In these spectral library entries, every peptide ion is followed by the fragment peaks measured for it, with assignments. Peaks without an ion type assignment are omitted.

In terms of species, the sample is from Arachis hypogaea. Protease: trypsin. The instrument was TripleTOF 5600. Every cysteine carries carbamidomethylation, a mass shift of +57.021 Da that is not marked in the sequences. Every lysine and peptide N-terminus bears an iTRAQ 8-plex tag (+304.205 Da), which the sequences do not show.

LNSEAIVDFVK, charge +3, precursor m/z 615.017
418.302	40	b1
451.320	100	y1
532.342	17	b2
548.349	7	y7++
550.389	23	y2
619.365	14	b3
697.450	12	y3
748.418	25	b4
812.490	16	y4
819.450	39	b5
932.521	16	b6
1146.622	11	b8
Chance of being right: 99%

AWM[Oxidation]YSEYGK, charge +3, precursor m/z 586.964
136.077	100	Y immonium
159.091	33	W immonium
376.255	70	b1
508.339	48	y2
562.338	30	b2
671.399	15	y3
709.363	30	b3
Chance of being right: 95%

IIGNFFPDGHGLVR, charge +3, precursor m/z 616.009
110.072	37	H immonium
175.122	31	y1
285.159	19	IGN internal
305.213	68	cleaved tag
390.303	25	a1
418.301	100	b1
444.294	44	y4
531.389	28	b2
577.271	18	PDGHGL internal
588.397	38	b3
638.372	65	y6
702.440	85	b4
736.367	18	y7-NH3
753.406	57	y7
833.413	28	y8-NH3
849.517	37	b5
850.448	19	y8
Chance of being right: 99%